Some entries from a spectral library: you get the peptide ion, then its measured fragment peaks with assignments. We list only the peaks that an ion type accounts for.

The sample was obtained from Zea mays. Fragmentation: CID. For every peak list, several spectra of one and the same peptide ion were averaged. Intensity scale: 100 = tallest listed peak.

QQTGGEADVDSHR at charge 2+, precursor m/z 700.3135
312.1739;6 "y2" / 341.1486;9 "b3-NH3" / 398.1604;14 "b4-NH3" / 455.1761;16 "b5-NH3" /
455.6973;9 "y8-H2O^2+" / 514.2257;19 "y4" / 563.7402;5 "y11-NH3^2+" / 572.2453;24 "y11^2+" /
584.2218;23 "b6-NH3" / 613.2939;22 "y5" / 691.7884;100 "precursor-NH3^2+" / 728.3241;25 "y6" /
729.3165;7 "y6 isotope" / 799.3563;56 "y7" / 928.3910;5 "y8" / 1042.4351;12 "y10" /
1043.4460;14 "y10 isotope"
Assignment confidence: almost certain

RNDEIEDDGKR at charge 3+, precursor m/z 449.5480
303.2076;4 "y2" / 360.1606;4 "y6^2+" / 360.2274;9 "y3" / 386.1715;29 "b3" /
475.2576;21 "y4" / 476.2544;4 "y4 isotope" / 515.2123;100 "b4" / 572.2669;6 "y5-H2O" /
590.2786;71 "y5" / 600.2940;9 "a5" / 601.3051;3 "a5 isotope" / 628.2953;45 "b5" /
701.3113;25 "y6-H2O" / 702.3025;10 "y6-NH3" / 719.3220;64 "y6" / 757.3417;11 "b6" /
832.4102;6 "y7" / 872.3608;4 "b7" / 987.3978;3 "b8"
Assignment confidence: almost certain